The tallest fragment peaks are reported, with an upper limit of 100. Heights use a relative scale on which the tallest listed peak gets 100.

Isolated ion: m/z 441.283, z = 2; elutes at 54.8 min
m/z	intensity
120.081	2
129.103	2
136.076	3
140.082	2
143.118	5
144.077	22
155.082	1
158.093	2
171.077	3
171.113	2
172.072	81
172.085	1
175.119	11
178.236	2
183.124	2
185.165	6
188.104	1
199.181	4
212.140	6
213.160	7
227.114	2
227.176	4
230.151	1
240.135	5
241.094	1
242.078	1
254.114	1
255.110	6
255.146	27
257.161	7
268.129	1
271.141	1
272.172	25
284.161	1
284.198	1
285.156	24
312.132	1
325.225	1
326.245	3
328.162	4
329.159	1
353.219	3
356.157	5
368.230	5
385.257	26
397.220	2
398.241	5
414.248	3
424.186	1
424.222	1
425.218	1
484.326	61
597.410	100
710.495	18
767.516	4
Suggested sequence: (cam)-GGILVIPR
ID confidence: strong
Calculated monoisotopic mass: 880.5494 Da | Matched intensity: 87% | Backbone bonds with an ion: 7 of 7 | Species: Homo sapiens | Neutral mass: 880.551 Da | Order taken from the database: none
Annotation: 143.118 (internal GI-CO), 144.077 (a2+), 158.093 (y1-NH3+), 171.113 (internal GI), 172.072 (b2+), 175.119 (y1+), 185.165 (internal LV-CO), 199.181 (internal IL-CO), 213.160 (internal LV), 227.176 (internal IL), 255.146 (y2-NH3+), 257.161 (a3+), 272.172 (y2+), 284.198 (internal GIL), 285.156 (b3+), 326.245 (internal ILV), 368.230 (y3-NH3+), 385.257 (y3+), 398.241 (b4+), 484.326 (y4+), 597.410 (y5+), 710.495 (y6+), 767.516 (y7+)

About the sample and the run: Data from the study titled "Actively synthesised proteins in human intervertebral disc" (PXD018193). The analysed material came from Homo sapiens. Sample conditions: material: annulus fibrosus; clinical group: adolescent idiopathic scoliosis (young, non-degenerated); treatment: ex vivo explant culture with heavy arginine and lysine in hypoxia (1% oxygen); time: 7 days; medium: arginine- and lysine-free alpha-MEM with 10% dialysed FBS, Arg6 and Lys4. enzyme=trypsin. Spectra from Orbitrap Fusion Lumos, fragmentation method HCD.